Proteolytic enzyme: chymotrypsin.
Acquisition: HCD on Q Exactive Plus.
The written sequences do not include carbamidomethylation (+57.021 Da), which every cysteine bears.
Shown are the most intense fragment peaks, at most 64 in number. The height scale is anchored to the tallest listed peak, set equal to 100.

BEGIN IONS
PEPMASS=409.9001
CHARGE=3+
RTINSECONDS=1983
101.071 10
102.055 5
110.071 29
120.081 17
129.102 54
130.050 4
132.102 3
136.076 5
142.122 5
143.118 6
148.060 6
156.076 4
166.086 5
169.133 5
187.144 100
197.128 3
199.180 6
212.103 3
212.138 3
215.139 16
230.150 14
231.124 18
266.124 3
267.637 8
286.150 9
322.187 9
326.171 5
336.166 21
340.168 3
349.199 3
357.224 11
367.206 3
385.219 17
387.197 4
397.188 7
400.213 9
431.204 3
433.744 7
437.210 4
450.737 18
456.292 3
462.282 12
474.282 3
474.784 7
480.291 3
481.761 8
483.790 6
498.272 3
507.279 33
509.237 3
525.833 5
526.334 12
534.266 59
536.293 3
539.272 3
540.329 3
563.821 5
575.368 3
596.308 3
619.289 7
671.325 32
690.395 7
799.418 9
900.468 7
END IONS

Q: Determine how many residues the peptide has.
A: 10 residues.

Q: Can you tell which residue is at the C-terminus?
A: F, that is, phenylalanine.

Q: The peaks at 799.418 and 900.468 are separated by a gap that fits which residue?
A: The residue mass of threonine (T) is 101.048, which matches the gap of 101.050.

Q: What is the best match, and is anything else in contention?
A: TLITKHPDRF - confident

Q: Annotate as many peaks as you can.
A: 110.07 (immonium H); 120.08 (immonium F); 166.09 (y1); 187.14 (a2); 197.13 (b2-H2O); 212.14 (TK-H2O internal); 215.14 (b2); 230.15 (TK internal); 267.64 (y4++); 322.19 (y2); 336.17 (y5++); 349.20 (TKH-H2O internal); 367.21 (TKH internal); 400.21 (y6++); 437.21 (y3); 450.74 (y7++); 480.29 (ITKH internal); 498.27 (y8-H2O++); 507.28 (y8++); 534.27 (y4); 563.82 (y9++); 671.33 (y5); 799.42 (y6); 900.47 (y7)

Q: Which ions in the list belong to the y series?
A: y1, y2, y3, y4, y5, y6, y7, y8 and y9.